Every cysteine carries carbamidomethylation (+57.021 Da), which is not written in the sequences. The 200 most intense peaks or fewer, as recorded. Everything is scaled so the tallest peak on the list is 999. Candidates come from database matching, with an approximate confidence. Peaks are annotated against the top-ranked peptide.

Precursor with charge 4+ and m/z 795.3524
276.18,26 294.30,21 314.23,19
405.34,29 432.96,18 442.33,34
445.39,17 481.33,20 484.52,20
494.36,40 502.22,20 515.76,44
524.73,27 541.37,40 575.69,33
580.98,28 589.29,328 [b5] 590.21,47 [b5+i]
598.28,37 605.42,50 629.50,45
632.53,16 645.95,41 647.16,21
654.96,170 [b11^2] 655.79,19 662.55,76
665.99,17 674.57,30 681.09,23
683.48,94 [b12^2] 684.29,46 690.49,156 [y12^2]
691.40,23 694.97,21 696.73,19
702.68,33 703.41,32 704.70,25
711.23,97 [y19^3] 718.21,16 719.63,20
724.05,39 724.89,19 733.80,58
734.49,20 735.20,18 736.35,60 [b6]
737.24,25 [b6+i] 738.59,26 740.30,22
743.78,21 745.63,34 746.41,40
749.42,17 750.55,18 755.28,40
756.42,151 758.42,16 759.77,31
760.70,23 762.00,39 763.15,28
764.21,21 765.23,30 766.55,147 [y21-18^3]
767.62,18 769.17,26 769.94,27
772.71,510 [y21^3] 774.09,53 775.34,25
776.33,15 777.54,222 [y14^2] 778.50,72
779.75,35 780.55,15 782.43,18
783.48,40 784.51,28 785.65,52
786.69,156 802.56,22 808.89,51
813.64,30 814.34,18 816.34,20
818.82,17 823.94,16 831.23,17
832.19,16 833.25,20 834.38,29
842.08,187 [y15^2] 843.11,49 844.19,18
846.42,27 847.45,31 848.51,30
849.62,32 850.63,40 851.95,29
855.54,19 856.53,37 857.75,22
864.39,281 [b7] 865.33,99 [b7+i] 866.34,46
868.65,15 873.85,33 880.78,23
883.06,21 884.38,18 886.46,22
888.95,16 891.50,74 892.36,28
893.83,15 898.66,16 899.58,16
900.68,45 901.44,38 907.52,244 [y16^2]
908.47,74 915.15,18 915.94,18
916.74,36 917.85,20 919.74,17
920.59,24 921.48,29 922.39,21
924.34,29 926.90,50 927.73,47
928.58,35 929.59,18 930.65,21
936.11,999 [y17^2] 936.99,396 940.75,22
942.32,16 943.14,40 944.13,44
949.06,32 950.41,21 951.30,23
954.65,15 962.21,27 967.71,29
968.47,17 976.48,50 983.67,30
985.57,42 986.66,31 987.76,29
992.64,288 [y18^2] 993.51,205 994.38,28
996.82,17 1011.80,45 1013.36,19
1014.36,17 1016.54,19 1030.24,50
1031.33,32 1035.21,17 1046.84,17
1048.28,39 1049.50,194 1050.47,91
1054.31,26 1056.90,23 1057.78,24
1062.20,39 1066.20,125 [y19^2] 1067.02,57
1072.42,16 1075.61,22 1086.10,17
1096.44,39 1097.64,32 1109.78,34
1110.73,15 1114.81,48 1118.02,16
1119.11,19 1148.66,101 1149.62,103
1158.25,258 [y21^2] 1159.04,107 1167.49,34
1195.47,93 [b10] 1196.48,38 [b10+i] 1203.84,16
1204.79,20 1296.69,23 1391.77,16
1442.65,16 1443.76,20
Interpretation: CPEAMFQPSFLGMESSGIHETSYNSIMK
How sure: 0.99
Theoretical neutral mass: 3177.3916 Da
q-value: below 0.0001
Observed mass: 3177.380 Da
Residues the ladder does not order: C1-M5, P8-S9, G17-K28

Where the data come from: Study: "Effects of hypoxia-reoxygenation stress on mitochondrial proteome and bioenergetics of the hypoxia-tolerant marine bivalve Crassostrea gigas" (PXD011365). Taxonomy: Magallana gigas. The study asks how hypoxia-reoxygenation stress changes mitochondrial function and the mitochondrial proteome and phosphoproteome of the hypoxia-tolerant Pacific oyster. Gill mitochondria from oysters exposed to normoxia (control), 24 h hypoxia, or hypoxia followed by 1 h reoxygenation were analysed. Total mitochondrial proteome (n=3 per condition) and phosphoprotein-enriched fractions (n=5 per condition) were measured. Sample conditions: material: gill mitochondria; extract: phosphoprotein-enriched mitochondrial proteins. Cleaved with trypsin. MS2 resolution: low (0.5 m/z tolerance).